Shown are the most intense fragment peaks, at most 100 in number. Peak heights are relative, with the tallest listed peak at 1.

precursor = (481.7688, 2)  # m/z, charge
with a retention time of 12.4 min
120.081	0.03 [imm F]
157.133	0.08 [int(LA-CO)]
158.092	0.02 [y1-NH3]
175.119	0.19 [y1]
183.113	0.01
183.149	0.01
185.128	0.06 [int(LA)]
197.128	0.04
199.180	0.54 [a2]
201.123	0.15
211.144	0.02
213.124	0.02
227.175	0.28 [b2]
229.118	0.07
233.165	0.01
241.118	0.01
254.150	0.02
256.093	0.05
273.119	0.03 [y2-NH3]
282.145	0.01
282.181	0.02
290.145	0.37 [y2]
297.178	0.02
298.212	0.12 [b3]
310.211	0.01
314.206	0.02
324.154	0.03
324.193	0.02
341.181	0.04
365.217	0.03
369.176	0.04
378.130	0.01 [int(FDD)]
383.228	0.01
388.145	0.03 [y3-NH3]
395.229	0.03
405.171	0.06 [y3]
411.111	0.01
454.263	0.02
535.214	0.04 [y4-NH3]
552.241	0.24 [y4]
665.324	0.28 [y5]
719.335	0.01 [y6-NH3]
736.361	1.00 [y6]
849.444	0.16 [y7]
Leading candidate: LLALFDDR (prob. 0.99)
Elemental formula: C44H71N11O13 | Theoretical neutral mass: 961.5233 Da | Precursor mass error: -0.2 ppm | Bonds covered: 7 of 7 | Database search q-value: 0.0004 | Observed mass: 961.523 Da | Residues whose order the peaks leave open: none

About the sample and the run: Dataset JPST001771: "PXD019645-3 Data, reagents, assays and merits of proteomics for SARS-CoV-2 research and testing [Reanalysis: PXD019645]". Conditions of this sample: material: cells. Digestion enzyme: trypsin. Acquisition instrument: Orbitrap Fusion Lumos.